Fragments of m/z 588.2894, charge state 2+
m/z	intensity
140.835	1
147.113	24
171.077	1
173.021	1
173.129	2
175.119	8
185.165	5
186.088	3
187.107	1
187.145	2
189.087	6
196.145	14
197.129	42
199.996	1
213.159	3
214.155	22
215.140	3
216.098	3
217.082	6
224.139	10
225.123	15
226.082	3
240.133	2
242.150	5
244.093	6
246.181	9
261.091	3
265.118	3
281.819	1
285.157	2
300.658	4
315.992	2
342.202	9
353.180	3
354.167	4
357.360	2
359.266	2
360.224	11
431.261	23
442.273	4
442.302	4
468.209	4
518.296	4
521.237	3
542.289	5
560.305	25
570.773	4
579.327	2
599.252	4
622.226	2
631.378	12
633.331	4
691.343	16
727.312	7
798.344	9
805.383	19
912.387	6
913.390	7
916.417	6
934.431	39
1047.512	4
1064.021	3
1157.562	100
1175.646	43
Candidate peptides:
* QLENMEANVK, 99%
Mass error: -0.8 ppm
Bond coverage: 9 of 9
Protein match: Cyclin-T1 (Ccnt1, Q9QWV9)
Location: 406-415
Neutral mass: 1174.564 Da
Stretches of unproven order: none
Annotation: 147.113 is y1, 246.181 is y2, 360.224 is y3, 431.261 is y4, 560.305 is y5, 691.343 is y6, 805.383 is y7, 934.431 is y8, 1047.512 is y9, 242.150 is b2, 542.289 is y5-18, 916.417 is y8-18, 224.139 is b2-18, 225.123 is b2-17, 353.180 is b3-18, 354.167 is b3-17, 468.209 is b4-17, 599.252 is b5-17, 727.312 is b6-18, 798.344 is b7-18, 912.387 is b8-18, 214.155 is a2, 186.088 is internal-AN, 216.098 is internal-EN-28, 226.082 is internal-EN-18, 244.093 is internal-EN, 261.091 is internal-ME, 285.157 is internal-ANV

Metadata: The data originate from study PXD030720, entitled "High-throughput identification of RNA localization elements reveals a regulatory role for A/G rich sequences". Species sampled: Mus musculus. Sample conditions: material: RNA pull-down eluate from differentiated neuronal cell lysate; extract: desthiobiotinylated RNA affinity purification. The protease used was trypsin. Instrument of acquisition: Q Exactive HF. The peak lists were processed by MaxQuant, which moves fragments of known charge to their 1+ m/z.